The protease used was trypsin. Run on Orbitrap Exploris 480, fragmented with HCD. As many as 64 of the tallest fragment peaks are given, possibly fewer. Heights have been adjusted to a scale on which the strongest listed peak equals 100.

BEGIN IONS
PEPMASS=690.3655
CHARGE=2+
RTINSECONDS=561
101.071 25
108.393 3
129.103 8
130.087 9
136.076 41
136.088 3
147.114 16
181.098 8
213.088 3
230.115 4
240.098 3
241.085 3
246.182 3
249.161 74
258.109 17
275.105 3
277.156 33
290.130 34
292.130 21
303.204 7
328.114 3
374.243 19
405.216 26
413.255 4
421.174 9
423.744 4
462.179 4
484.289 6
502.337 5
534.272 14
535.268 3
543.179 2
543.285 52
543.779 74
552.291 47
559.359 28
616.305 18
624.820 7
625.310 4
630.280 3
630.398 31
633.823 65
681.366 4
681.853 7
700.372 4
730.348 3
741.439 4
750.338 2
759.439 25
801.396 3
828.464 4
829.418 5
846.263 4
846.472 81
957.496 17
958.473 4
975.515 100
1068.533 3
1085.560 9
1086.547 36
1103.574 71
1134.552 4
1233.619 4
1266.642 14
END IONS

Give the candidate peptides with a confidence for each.
IYQESEAGKAGVK - 0.99

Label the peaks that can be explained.
m/z 101.071: Q immonium
m/z 129.103: y(1)-H2O
m/z 130.087: y(1)-NH3
m/z 136.076: Y immonium
m/z 147.114: y(1)
m/z 230.115: int. QE-CO
m/z 240.098: int. QE-H2O
m/z 246.182: y(2)
m/z 249.161: a(2)
m/z 258.109: int. QE
m/z 277.156: b(2)
m/z 292.130: int. YQ
m/z 303.204: y(3)
m/z 374.243: y(4)
m/z 405.216: b(3)
m/z 421.174: int. YQE
m/z 423.744: y(9)++
m/z 502.337: y(5)
m/z 543.285: y(11)-H2O++
m/z 543.779: y(11)-NH3++
m/z 552.291: y(11)++
m/z 559.359: y(6)
m/z 624.820: y(12)-H2O++
m/z 625.310: y(12)-NH3++
m/z 630.398: y(7)
m/z 633.823: y(12)++
m/z 681.366: precursor-H2O++
m/z 681.853: precursor-NH3++
m/z 750.338: b(6)
m/z 759.439: y(8)
m/z 828.464: y(9)-H2O
m/z 846.472: y(9)
m/z 975.515: y(10)
m/z 1085.560: y(11)-H2O
m/z 1086.547: y(11)-NH3
m/z 1103.574: y(11)
m/z 1134.552: b(11)
m/z 1233.619: b(12)
m/z 1266.642: y(12)

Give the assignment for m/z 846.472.
The peak at m/z 846.472 comes from y(9), that is, the last 9 residues (SEAGKAGVK), charge 1+.